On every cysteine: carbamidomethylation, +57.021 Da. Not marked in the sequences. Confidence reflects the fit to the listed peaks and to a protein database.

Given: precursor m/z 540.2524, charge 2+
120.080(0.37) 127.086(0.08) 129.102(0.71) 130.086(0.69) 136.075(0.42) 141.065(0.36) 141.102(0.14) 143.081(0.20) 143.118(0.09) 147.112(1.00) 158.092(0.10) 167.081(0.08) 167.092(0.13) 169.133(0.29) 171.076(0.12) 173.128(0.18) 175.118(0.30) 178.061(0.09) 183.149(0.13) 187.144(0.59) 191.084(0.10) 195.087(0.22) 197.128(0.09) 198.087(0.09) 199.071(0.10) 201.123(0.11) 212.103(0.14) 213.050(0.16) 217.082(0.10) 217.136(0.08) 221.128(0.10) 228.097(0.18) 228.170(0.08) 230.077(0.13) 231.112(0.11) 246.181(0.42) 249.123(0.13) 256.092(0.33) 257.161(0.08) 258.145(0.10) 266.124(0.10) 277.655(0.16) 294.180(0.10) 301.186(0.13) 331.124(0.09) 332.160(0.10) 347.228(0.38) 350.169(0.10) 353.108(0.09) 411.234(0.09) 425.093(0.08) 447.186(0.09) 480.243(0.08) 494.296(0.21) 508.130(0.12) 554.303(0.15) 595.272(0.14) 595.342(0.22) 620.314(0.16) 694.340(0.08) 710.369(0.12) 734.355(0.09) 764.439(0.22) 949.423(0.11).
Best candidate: (+26)-NDNDTFTVK - leaning
Neutral mass: 1078.490 Da
Peak assignments: 147.112 -> y1; 246.181 -> y2; 347.228 -> y3; 494.296 -> y4; 595.342 -> y5; 710.369 -> y6; 141.065 -> b1; 256.092 -> b2; 129.102 -> y1-H2O; 130.086 -> y1-NH3; 228.170 -> y2-H2O; 353.108 -> b3-NH3; 228.097 -> a2; 331.124 -> internal-NDT; 332.160 -> internal-TFT-H2O; 350.169 -> internal-TFT; 120.080 -> imm(F)

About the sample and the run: Biological source: Homo sapiens. Sample details: strain: OCI-AML5; material: cells. Digestion of the proteins employed trypsin. The spectra come from Q Exactive HF, and fragmentation was by HCD.